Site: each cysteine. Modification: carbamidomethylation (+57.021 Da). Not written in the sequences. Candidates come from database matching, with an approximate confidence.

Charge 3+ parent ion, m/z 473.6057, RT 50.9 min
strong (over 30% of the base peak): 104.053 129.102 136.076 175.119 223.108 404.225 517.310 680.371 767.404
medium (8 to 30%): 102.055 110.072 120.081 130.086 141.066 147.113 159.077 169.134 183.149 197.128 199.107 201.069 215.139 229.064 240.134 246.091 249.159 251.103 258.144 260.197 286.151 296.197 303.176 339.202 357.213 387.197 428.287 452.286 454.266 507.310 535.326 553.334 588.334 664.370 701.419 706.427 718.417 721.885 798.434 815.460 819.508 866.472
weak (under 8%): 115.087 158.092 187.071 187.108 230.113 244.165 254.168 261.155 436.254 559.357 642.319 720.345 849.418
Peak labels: 102.055 a1 | 136.076 Y immonium | 158.092 y1-17 | 169.134 VP-28 internal | 175.119 y1 | 187.108 VS internal | 197.128 VP internal | 215.139 IT internal | 223.108 SY-28 internal | 230.113 TQ internal | 240.134 b2-18 | 251.103 SY internal | 258.144 b2 | 286.151 y2-17 | 296.197 VPV internal | 303.176 y2 | 339.202 b3-18 | 357.213 b3 | 387.197 y3-17 | 404.225 y3 | 436.254 b4-18 | 454.266 b4 | 517.310 y4 | 535.326 b5-18 | 553.334 b5 | 680.371 y5 | 767.404 y6 | 866.472 y7
Putative peptide: EKVPVVSYITQR (confidence 50%) / EKVPVVSYLTQR (confidence 50%)
The sequence fits with Ile and with Leu.
Neutral mass: 1417.795 Da

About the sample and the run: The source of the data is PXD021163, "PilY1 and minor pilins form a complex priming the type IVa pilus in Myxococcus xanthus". Sample: Myxococcus xanthus DK 1622. Sample details: strain: DK1622 derivative. Protease for the digest: trypsin. The instrument used was Q Exactive.